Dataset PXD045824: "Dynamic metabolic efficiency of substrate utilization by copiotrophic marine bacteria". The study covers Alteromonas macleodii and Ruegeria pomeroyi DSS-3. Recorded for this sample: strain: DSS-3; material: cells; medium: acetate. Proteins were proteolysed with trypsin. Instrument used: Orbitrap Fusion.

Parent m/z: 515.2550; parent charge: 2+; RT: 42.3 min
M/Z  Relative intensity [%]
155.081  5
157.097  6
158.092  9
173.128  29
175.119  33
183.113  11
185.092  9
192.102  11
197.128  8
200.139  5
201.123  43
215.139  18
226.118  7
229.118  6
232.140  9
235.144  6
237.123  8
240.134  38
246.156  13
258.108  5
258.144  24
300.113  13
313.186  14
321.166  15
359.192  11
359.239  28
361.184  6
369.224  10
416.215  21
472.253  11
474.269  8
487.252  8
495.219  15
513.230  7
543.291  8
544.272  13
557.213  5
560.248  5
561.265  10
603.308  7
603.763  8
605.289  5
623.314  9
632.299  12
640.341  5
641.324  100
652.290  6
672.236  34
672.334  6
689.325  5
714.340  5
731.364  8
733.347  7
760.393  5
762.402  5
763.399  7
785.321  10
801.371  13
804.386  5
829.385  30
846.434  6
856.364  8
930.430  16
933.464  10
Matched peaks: y3 +PDK (359.192), y4 +G (416.215), y5 +A (487.252), y6 +G (544.272), y7 +P (641.324), y7++ (321.166), y9 +GM (829.385), y10 +T (930.430), b2 +VT (201.123), b3 +G (258.144), y7-H2O (623.314), b2-H2O (183.113), b3-H2O (240.134), a2 (173.128), int(PG) (155.081), int(PGA) (226.118), int(PGAGPD) (495.219)
Best match: VTGMPGAGPDK (0.99)
Monoisotopic mass: 1028.4961 Da; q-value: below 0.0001; Species: Ruegeria pomeroyi; Stretches of unproven order: P9-K11